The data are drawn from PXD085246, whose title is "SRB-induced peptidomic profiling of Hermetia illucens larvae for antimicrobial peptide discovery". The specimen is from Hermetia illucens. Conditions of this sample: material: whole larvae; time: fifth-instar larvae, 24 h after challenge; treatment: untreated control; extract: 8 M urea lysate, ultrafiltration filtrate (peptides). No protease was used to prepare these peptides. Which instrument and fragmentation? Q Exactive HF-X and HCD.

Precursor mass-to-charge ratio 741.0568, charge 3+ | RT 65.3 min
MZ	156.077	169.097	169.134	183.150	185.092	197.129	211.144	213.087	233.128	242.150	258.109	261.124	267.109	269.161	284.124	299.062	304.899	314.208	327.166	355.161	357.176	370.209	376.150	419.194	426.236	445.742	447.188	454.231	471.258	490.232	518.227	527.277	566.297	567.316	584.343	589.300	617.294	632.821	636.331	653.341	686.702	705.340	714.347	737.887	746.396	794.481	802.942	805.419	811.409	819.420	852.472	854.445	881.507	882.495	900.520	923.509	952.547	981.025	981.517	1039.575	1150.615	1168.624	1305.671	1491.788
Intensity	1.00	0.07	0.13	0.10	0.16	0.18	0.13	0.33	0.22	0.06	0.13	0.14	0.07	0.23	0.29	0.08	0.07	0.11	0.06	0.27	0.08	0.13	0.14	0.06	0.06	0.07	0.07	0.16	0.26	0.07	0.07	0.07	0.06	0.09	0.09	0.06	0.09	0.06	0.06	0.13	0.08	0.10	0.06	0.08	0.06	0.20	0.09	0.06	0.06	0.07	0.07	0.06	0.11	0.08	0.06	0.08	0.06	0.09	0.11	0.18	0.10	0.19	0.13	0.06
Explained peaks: 156.077 (y1), 269.161 (y2), 370.209 (y3), 471.258 (y4), 584.343 (y5), 794.481 (y7), 881.507 (y8), 952.547 (y9), 1039.575 (y10), 1168.624 (y11), 1305.671 (y12), 653.341 (y12^2), 1491.788 (y14), 746.396 (y14^2), 802.942 (y15^2), 852.472 (y16^2), 923.509 (y18^2), 981.025 (y19^2), 686.702 (y20^3), 261.124 (b2), 376.150 (b3), 447.188 (b4), 518.227 (b5), 617.294 (b6), 527.277 (b10^2), 714.347 (b14^2), 819.420 (b16^2), 1150.615 (y11-H2O), 705.340 (b14-H2O^2), 233.128 (a2), 419.194 (a4), 490.232 (a5), 589.300 (a6), 183.150 (PL-CO internal), 185.092 (SP internal), 211.144 (PL internal), 213.087 (PD internal), 242.150 (AAV internal), 258.109 (DAA internal), 267.109 (HE internal), 284.124 (PDA internal), 355.161 (PDAA internal), 357.176 (DAAV internal), 454.231 (PDAAV internal), 567.316 (PDAAVL internal)
Best match: YPDAAVLSVHESASPLITTLH (very high, 99%)
Modified residues: none | Calculated mass: 2220.1426 Da | Intensity explained: 81% | Bond coverage: 18 of 20 | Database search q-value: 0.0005 | Protein match: Uncharacterized protein (HERILL_LOCUS4010, A0A7R8UHX2) | Location: 22-42 | Organism: Hermetia illucens | Order not fixed by the main ion series: S8-V9, P15-L16